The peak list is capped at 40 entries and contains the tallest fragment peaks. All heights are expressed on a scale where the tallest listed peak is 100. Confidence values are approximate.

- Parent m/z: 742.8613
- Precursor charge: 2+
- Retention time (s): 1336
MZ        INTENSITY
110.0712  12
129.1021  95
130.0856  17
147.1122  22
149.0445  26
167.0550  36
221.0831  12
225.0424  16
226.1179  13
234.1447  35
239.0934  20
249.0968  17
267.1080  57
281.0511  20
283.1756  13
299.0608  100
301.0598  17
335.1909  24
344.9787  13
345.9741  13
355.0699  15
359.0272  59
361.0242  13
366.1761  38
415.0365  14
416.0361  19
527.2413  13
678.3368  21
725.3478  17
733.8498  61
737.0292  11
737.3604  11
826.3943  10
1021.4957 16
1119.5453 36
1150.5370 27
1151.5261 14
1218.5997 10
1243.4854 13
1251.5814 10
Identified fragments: [(147.1122, "y1 +K"), (234.1447, "y2 +S"), (335.1909, "y3 +T"), (737.3604, "y7"), (1119.5453, "y10 +PRE"), (1218.5997, "y11 +V"), (678.3368, "y12 2+ +H"), (267.1080, "b2 +EH"), (366.1761, "b3 +V"), (1021.4957, "b9"), (1150.5370, "b10 +E"), (1251.5814, "b11 +T"), (129.1021, "y1-H2O"), (130.0856, "y1-NH3"), (249.0968, "b2-H2O"), (733.8498, "precursor-H2O 2+"), (110.0712, "H immonium")]
Candidate: EHVPREMAAETSK
Confidence: firm
Alternative assignments: none close
Modified residues: none
Formula: C61H101N19O22S
Mass error: -0.6 ppm
Backbone bonds with an ion: 8 of 12
Source protein: Paired amphipathic helix protein Sin3a (Sin3a, Q60520)
Residues: 1221-1233
Species: Mus musculus
Observed mass: 1483.708 Da

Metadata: Origin (species): Mus musculus. The study asks which proteins bind ARAF in NRAS-mutated mouse melanoma cells. Endogenous ARAF was immunoprecipitated from ARAF-only cells (BRAF and CRAF double knockout, 5 replicates) and from control cells with shRNA knockdown of ARAF (4 replicates). The immune complexes were compared by label-free quantitative LC-MS/MS. Sample conditions: strain: NRAS-mutated mouse melanoma cells; material: cultured melanoma cells; medium: HAM F-12 with 10% fetal bovine serum; extract: anti-ARAF immunoprecipitation, on-bead tryptic digest. Proteins were digested with trypsin. Instrument: Q Exactive HF-X (fragmentation by HCD).